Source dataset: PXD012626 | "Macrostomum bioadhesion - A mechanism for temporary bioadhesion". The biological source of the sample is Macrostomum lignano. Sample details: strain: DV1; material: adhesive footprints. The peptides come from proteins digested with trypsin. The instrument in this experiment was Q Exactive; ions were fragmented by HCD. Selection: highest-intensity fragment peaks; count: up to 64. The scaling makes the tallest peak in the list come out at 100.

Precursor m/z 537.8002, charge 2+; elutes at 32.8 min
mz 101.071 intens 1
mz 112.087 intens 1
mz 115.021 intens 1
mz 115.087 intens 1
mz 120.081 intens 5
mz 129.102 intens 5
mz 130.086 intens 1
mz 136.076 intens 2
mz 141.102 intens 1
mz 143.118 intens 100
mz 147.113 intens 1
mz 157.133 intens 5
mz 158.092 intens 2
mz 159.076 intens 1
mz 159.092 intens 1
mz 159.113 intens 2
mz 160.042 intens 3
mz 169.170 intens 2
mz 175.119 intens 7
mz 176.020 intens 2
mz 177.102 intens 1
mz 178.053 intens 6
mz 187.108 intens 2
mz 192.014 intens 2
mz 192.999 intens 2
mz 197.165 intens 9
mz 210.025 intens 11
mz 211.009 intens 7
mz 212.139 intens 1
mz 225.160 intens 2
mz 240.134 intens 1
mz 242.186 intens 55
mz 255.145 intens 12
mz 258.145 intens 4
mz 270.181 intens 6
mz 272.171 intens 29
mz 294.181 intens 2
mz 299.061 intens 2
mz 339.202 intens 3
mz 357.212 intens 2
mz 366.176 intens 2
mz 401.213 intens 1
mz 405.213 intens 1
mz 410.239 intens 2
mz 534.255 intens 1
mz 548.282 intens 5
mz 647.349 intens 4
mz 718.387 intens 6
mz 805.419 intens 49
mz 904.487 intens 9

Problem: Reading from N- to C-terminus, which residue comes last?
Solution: Arginine (R).

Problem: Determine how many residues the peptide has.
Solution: 9 residues.

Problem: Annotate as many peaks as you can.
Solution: y1 +R at 175.119, y2 +P at 272.171, y3 +E at 401.213, y4 +F at 548.282, y5 +V at 647.349, y6 +A at 718.387, y7 +S at 805.419, y8 +V at 904.487, b2 +(cam)-LV at 270.181, b3 +S at 357.212, y1-17 at 158.092, y2-17 at 255.145, b3-18 at 339.202, b4-18 at 410.239, a1 at 143.118, a2 at 242.186, int SA at 159.076, int VS-28 at 159.113, int VS at 187.108, int VSA-18 at 240.134, int VSA at 258.145, int SAVF at 405.213, Imm-R-17 at 112.087, Imm-F at 120.081

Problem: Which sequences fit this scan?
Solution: (cam)-LVSAVFEPR [90%]

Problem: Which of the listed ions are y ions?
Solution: y1, y2, y3, y4, y5, y6, y7 and y8.

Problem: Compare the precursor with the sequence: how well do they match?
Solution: A theoretical m/z of 537.8007 puts the error at -1.0 ppm.

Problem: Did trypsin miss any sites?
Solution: Zero missed sites.

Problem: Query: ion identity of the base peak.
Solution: The peak at m/z 143.118 comes from a1, that is, the first residue (L), charge 1+, minus CO.